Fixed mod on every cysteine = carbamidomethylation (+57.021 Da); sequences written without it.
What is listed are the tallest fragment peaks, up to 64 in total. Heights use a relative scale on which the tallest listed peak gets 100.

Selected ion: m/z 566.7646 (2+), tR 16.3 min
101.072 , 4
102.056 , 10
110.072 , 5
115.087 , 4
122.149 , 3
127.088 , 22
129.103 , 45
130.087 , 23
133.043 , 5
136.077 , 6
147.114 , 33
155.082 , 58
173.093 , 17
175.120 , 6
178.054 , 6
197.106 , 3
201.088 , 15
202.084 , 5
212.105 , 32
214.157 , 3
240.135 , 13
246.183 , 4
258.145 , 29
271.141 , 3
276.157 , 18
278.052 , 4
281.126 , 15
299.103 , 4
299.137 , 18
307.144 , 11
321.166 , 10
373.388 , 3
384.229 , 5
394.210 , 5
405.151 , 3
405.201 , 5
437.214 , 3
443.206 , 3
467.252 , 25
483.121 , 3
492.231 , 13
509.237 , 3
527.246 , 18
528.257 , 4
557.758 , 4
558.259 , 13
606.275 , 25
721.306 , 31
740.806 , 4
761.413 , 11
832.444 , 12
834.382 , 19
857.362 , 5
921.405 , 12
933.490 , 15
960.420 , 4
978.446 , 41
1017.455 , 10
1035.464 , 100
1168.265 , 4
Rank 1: PGGSLDNSEQ[Deamidated]K
Est. probability: 99%
Elemental formula: C45H73N13O21 | Theoretical neutral mass: 1131.5044 Da | Mass error: +9.0 ppm | Matched intensity: 74% | Bond coverage: 10 of 10 | Order not fixed by the main ion series: none
Marked peaks: E immonium 102.056; a2 127.088; y1-H2O 129.103; y1-NH3 130.087; y1 147.114; b2 155.082; internal NS 202.084; b3 212.105; y2-H2O 258.145; a4 271.141; y2 276.157; b4-H2O 281.126; b4 299.137; b5-H2O 394.210; y3 405.201; y4 492.231; b6-H2O 509.237; b6 527.246; precursor-H2O(2+) 557.758; precursor-NH3(2+) 558.259; y5 606.275; y6 721.306; y7 834.382; b9 857.362; y8 921.405; y9-H2O 960.420; y9 978.446; y10-H2O 1017.455; y10 1035.464

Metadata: The sample is from Homo sapiens. Sample details: method: Q Exactive, LC-MS/MS. Digestion: trypsin. The fragmentation method was HCD.